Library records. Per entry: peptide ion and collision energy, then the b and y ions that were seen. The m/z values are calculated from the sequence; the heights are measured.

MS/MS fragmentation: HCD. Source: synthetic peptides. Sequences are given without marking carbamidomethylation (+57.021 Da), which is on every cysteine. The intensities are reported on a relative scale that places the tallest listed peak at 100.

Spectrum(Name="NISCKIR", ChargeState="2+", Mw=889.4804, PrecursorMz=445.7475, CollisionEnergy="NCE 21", moz=np.array([175.119, 228.134, 288.203, 315.166, 332.184, 388.726, 416.298, 576.329, 663.361, 716.376, 776.445]), rel_int=np.array([5, 25, 3, 2, 20, 13, 2, 10, 100, 3, 2]), assignment=["y1+", "b2+", "y2+", "b3+", "y5++", "y6++", "y3+", "y4+", "y5+", "b6+", "y6+"])

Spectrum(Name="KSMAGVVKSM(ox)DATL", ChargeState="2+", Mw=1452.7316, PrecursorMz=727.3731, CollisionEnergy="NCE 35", moz=np.array([132.102, 216.134, 233.150, 304.187, 347.175, 418.212, 419.214, 444.752, 475.233, 518.270, 518.771, 574.302, 575.783, 611.302, 661.826, 673.370, 781.376, 801.465, 880.444, 979.513, 1035.533, 1036.534, 1107.571, 1150.559, 1221.597, 1238.612, 1325.644]), rel_int=np.array([20, 47, 78, 2, 28, 69, 12, 9, 22, 22, 7, 96, 37, 18, 15, 100, 44, 23, 31, 6, 5, 24, 19, 7, 6, 10, 10]), assignment=["y1+", "b2+", "y2+", "y3+", "b3+", "b4+", "y4+", "b9++", "b5+", "b10++", "y10++", "b6+", "b11++", "b12++", "b13++", "b7+", "y7+", "b8+", "y8+", "y9+", "b10+", "y10+", "y11+", "b11+", "b12+", "y12+", "y13+"])

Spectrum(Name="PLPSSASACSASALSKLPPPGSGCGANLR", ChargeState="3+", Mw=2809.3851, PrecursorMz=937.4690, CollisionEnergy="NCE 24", moz=np.array([175.119, 211.144, 543.261, 553.298, 591.788, 648.330, 758.377, 814.919, 988.463, 1085.516, 1086.038, 1129.554, 1165.073, 1182.568, 1208.589, 1252.105, 1295.652, 1300.620, 1300.631, 1387.652, 1628.831]), rel_int=np.array([4, 26, 6, 5, 97, 8, 13, 29, 8, 21, 9, 13, 8, 100, 6, 7, 5, 64, 64, 6, 11]), assignment=["y1+", "b2+", "y11++", "b6+", "y12++", "y13++", "b16++", "b17++", "y10+", "y11+", "y22++", "y23++", "y24++", "y12+", "y25++", "y26++", "y13+", "b14+", "y27++", "b15+", "b17+"])

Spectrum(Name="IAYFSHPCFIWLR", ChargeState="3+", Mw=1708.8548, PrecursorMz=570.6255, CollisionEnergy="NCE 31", moz=np.array([175.119, 185.128, 288.203, 474.282, 496.263, 564.792, 587.366, 608.308, 681.842, 734.435, 763.374, 798.893, 894.465, 991.518, 1123.503, 1128.577, 1215.609, 1362.678]), rel_int=np.array([8, 25, 3, 6, 13, 17, 4, 17, 24, 6, 74, 63, 8, 100, 3, 5, 9, 3]), assignment=["y1+", "b2+", "y2+", "y3+", "y7++", "y8++", "y4+", "y9++", "y10++", "y5+", "y11++", "y12++", "y6+", "y7+", "b9+", "y8+", "y9+", "y10+"])

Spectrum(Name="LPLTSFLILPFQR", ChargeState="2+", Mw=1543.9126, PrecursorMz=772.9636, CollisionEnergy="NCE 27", moz=np.array([175.119, 211.144, 324.228, 425.276, 512.308, 547.299, 659.376, 660.383, 716.422, 772.460, 773.467, 885.544, 886.551, 998.628, 1033.619, 1120.651, 1221.699, 1334.783]), rel_int=np.array([1, 6, 2, 2, 2, 14, 2, 11, 12, 64, 100, 5, 14, 2, 9, 9, 6, 2]), assignment=["y1+", "b2+", "b3+", "b4+", "b5+", "y4+", "b6+", "y5+", "y12++", "b7+", "y6+", "b8+", "y7+", "b9+", "y8+", "y9+", "y10+", "y11+"])

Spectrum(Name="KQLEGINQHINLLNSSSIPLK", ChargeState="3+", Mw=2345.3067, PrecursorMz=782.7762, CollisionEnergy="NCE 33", moz=np.array([147.113, 257.161, 260.197, 357.250, 370.245, 470.334, 524.780, 556.309, 557.366, 581.322, 638.344, 644.398, 669.393, 694.886, 718.417, 731.430, 751.428, 783.436, 808.449, 839.468, 845.473, 851.965, 895.481, 911.495, 924.521, 938.997, 958.557, 989.042, 1045.584, 1048.553, 1071.641, 1161.637, 1185.684, 1298.768, 1435.827, 1501.849]), rel_int=np.array([24, 6, 11, 100, 7, 5, 19, 2, 2, 7, 22, 3, 6, 17, 3, 4, 9, 4, 8, 2, 10, 5, 3, 16, 5, 4, 14, 4, 11, 5, 6, 4, 20, 6, 2, 3]), assignment=["y1+", "b2+", "y2+", "y3+", "b3+", "y4+", "b9++", "b5+", "y5+", "b10++", "b11++", "y6+", "b6+", "b12++", "y13++", "y7+", "b13++", "b7+", "b14++", "y15++", "y8+", "b15++", "b16++", "b8+", "y17++", "b17++", "y9+", "y18++", "y19++", "b9+", "y10+", "b10+", "y11+", "y12+", "y13+", "b13+"])

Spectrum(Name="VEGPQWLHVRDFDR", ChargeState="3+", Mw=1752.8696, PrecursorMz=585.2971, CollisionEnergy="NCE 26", moz=np.array([175.119, 229.118, 286.140, 354.675, 404.209, 437.214, 472.738, 511.251, 529.281, 622.320, 686.349, 734.876, 763.387, 790.386, 827.908]), rel_int=np.array([5, 16, 3, 1, 2, 2, 5, 1, 8, 15, 6, 14, 100, 1, 30]), assignment=["y1+", "b2+", "b3+", "y5++", "y6++", "y3+", "y7++", "b5+", "y8++", "y9++", "y10++", "y11++", "y12++", "b13++", "y13++"])

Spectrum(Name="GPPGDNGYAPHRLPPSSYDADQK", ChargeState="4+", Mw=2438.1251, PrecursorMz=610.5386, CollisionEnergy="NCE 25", moz=np.array([155.081, 275.171, 537.602, 554.251, 576.262, 610.284, 610.793, 711.000, 722.328, 730.007, 762.358, 805.900, 841.418, 1107.495]), rel_int=np.array([13, 5, 2, 3, 2, 17, 34, 2, 6, 4, 100, 6, 2, 1]), assignment=["b2+", "y2+", "y14+++", "y10++", "y5+", "b12++", "y11++", "y19+++", "b21+++", "y20+++", "y21+++", "y14++", "y15++", "y10+"])